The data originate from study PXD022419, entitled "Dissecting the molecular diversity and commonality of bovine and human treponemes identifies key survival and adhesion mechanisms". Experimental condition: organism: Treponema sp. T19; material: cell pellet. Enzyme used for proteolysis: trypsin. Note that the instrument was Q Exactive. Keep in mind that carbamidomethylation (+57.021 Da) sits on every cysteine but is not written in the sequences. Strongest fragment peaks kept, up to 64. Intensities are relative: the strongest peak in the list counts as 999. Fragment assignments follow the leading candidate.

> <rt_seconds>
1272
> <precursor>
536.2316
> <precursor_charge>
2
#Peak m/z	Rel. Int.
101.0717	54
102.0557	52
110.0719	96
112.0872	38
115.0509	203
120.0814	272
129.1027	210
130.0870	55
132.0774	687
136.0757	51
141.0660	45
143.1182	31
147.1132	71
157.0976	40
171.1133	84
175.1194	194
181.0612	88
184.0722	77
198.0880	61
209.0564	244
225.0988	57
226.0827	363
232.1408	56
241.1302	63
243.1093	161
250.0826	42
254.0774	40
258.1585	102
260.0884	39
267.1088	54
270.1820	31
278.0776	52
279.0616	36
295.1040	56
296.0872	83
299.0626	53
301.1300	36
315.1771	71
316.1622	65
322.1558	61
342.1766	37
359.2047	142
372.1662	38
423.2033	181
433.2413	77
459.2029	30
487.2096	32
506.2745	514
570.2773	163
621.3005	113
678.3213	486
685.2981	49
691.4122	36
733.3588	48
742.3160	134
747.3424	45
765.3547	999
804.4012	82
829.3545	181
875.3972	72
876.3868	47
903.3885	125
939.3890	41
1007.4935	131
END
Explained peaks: 175.1194 (y1), 322.1558 (y2), 423.2033 (y3), 570.2773 (y4), 685.2981 (y5), 742.3160 (y6), 829.3545 (y7), 243.1093 (b2), 258.1585 (y2-CH4SO), 359.2047 (y3-CH4SO), 506.2745 (y4-CH4SO), 621.3005 (y5-CH4SO), 678.3213 (y6-CH4SO), 765.3547 (y7-CH4SO), 225.0988 (b2-H2O), 226.0827 (b2-NH3), 260.0884 (int SGD), 101.0717 (imm Q), 112.0872 (imm R-NH3), 120.0814 (imm F)
Call: NQSGDFTM[Oxidation]R
Match probability: 0.99
Monoisotopic mass: 1070.4451 Da
Error: +3.3 ppm
Explained intensity: 54%
Neutral mass: 1070.449 Da